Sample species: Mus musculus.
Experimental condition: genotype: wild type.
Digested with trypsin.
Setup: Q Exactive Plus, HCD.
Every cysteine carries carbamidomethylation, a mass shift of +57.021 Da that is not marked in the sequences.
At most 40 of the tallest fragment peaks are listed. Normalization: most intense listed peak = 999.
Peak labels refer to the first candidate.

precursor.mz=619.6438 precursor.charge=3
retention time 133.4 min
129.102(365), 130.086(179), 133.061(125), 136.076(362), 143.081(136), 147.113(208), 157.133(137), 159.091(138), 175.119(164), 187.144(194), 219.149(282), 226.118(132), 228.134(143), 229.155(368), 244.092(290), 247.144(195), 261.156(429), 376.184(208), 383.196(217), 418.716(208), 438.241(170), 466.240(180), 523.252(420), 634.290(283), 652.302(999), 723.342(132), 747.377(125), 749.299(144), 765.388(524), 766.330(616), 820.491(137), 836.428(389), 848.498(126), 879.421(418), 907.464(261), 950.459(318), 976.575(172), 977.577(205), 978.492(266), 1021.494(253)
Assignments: 147.113 -> y1, 261.156 -> y2, 376.184 -> y3, 766.330 -> y6, 879.421 -> y7, 950.459 -> y8, 1021.494 -> y9, 466.240 -> b5, 652.302 -> b7, 765.388 -> b8, 383.196 -> b8²⁺, 836.428 -> b9, 418.716 -> b9²⁺, 907.464 -> b10, 978.492 -> b11, 129.102 -> y1-H2O, 130.086 -> y1-NH3, 634.290 -> b7-H2O, 747.377 -> b8-H2O, 143.081 -> int AA, 228.134 -> int LN, 244.092 -> int NE
Best hit: GHTGIGELAAALNEFDNK (99%)
Molecular formula: C80H125N23O28
Calculated monoisotopic mass: 1855.9064 Da
Precursor mass error: +1.7 ppm
Share of listed intensity explained: 66%
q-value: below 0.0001
Protein: Catenin alpha-2 (Ctnna2, Q61301)
Residues: 269-286
Species: Mus musculus
Residues whose order the peaks leave open: G1-I5, G6-E7, N13-F15